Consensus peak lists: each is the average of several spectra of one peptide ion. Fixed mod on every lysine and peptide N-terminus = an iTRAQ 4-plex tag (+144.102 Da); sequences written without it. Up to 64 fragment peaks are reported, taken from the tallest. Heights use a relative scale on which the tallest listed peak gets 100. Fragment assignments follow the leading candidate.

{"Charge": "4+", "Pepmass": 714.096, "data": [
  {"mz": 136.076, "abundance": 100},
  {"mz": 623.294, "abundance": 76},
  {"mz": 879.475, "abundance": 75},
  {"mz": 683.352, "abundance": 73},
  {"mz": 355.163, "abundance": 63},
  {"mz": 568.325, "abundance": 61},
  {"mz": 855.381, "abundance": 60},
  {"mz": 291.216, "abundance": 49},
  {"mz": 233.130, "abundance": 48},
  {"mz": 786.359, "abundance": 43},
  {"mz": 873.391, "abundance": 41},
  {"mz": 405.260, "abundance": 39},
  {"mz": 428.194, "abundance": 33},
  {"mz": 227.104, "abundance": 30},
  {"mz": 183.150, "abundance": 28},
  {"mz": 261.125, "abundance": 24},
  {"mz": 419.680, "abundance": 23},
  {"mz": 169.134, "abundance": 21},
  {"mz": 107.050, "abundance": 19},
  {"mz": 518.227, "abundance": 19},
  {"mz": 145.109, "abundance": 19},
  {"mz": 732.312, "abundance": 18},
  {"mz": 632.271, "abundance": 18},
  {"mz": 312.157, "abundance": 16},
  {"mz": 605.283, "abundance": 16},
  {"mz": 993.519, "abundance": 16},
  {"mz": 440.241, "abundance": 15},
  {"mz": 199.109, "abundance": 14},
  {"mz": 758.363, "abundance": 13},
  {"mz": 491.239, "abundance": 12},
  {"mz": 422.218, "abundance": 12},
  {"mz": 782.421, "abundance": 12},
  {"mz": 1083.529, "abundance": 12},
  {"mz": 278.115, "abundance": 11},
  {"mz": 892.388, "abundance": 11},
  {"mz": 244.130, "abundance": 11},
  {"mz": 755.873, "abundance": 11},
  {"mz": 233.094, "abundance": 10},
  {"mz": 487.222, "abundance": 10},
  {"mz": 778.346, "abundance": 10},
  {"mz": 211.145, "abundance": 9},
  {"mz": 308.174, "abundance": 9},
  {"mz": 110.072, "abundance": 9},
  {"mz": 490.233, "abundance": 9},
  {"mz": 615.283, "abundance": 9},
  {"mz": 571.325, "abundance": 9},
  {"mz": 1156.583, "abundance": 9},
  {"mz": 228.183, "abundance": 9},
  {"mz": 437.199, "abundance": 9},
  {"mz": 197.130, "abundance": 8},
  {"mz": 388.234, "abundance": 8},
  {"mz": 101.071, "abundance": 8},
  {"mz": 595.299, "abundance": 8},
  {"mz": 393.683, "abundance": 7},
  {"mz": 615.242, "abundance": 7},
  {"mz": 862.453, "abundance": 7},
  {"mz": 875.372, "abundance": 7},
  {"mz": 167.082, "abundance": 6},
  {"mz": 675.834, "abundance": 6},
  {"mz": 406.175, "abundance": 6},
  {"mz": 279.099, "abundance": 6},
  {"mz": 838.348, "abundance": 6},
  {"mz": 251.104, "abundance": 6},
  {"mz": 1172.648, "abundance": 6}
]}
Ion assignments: 291.216 [y1 +K], 405.260 [y2 +N], 568.325 [y3 +Y], 683.352 [y4 +D], 782.421 [y5 +V], 879.475 [y6 +P], 440.241 [y6^2], 993.519 [y7 +N], 1156.583 [y8 +Y], 755.873 [y11^2 +PEQ], 308.174 [b1 +Y], 422.218 [b2 +N], 623.294 [b4 +SN], 786.359 [b5 +Y], 873.391 [b6 +S], 1083.529 [b8 +PI], 388.234 [y2-17], 862.453 [y6-17], 491.239 [b3-18], 605.283 [b4-18], 855.381 [b6-18], 595.299 [a4], 758.363 [a5], 169.134 [PV-28 internal], 183.150 [PI-28 internal], 197.130 [PV internal], 199.109 [PE-28 internal], 211.145 [PI internal], 227.104 [PE internal], 233.094 [YS-18 internal], 233.130 [PY-28 internal], 251.104 [YS internal], 261.125 [PY internal], 278.115 [NY internal], 279.099 [DY internal], 312.157 [PVD internal], 355.163 [PEQ internal], 406.175 [QYN internal], 487.222 [PYPE internal], 518.227 [YPEQ internal], 615.283 [PYPEQ internal], 632.271 [PEQYN internal], 778.346 [PYPEQY internal], 101.071 [immonium Q], 136.076 [immonium Y], 145.109 [tag ion]
First choice: YNSNYSPIPYPEQYNPVDYNK
Chance of being right: 0.99
Theoretical neutral mass: 2852.3537 Da; Share of listed intensity explained: 85%; Backbone bonds with an ion: 15 of 20

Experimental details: Organism: Plasmodium falciparum. These are HCD spectra.